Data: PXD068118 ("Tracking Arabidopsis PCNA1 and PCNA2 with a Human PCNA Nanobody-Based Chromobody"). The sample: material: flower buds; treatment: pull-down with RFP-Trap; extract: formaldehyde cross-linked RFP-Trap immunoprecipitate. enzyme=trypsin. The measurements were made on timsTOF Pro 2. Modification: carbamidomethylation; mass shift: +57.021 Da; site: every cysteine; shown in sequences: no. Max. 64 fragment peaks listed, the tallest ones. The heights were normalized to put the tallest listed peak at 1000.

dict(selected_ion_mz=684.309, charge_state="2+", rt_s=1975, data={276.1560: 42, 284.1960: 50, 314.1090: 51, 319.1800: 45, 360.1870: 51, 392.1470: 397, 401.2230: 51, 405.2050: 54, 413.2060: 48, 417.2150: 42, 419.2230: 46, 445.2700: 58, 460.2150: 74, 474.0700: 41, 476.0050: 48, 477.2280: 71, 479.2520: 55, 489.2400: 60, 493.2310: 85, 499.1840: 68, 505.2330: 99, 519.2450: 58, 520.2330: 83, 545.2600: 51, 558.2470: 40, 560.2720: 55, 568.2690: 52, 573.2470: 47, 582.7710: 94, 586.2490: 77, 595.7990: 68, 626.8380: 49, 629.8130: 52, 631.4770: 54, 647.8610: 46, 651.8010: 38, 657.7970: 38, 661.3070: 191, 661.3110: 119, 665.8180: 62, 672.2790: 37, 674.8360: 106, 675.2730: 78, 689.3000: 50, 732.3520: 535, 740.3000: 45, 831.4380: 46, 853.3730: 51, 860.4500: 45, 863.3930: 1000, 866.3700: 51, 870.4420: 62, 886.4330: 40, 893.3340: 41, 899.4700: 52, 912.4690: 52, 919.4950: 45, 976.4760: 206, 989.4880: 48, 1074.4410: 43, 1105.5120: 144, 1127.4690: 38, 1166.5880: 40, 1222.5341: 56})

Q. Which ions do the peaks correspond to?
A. y2 +EK 276.16; y3 +E 405.21; y4 +N 519.25; y6 +AA 661.31; y7 +A 732.35; y8 +M 863.39; y9 +L 976.48; y10 +E 1105.51; b3 +FDE 392.15; b4 +L 505.23; y5-NH3 573.25; b6-H2O 689.30; b10-H2O 1074.44

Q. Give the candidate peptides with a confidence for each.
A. FDELMAAANEEK [0.99]